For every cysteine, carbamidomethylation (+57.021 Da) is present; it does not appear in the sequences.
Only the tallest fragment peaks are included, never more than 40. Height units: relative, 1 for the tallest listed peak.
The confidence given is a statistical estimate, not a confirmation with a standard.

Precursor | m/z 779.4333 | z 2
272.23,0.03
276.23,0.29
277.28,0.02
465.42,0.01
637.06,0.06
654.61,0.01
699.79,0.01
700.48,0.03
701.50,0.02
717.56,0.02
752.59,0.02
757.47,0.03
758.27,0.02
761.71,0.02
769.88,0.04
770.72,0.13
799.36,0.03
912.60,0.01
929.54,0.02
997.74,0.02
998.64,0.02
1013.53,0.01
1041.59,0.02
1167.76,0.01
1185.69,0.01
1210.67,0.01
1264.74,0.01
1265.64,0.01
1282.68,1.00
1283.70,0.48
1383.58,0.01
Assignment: VGETIEIVGIRDTR
How sure: firm, 99%
Formula: C66H116N20O23
Explained intensity: 84%
Cleavages seen: 3 of 13
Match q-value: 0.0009
Protein: Elongation factor Tu (tuf, B1XI63)
Neutral mass: 1556.852 Da
Residues whose order the peaks leave open: V1-E3, T4-R11, T13-R14
Annotated peaks:
mz,ion
276.23,y(2)
637.06,y(11) 2+
1167.76,b(11)
1282.68,b(12)
700.48,y(6)-NH3
799.36,y(7)-NH3
770.72,p-H2O 2+
701.50,y(6)-NH3 M+1
1283.70,b(12) M+1

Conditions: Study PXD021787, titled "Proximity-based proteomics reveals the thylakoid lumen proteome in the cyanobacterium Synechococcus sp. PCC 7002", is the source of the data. The study covers Synechococcus sp. and Picosynechococcus sp. PCC 7002. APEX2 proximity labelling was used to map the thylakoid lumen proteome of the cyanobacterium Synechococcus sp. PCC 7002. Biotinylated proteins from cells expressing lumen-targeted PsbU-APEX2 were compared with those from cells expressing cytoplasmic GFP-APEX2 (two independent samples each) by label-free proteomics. Sample conditions: strain: PCC 7002; material: cells; medium: A+ medium, 37 °C, continuous light; treatment: biotin-phenol 2.5 mM 30 min then H2O2 10 mM 1 min (APEX2 labelling); extract: streptavidin enrichment of biotinylated proteins, on-bead trypsin digest. Digestion protease: trypsin. What were the spectra measured on? Q Exactive HF-X. Fragment m/z values are accurate only to about 0.5.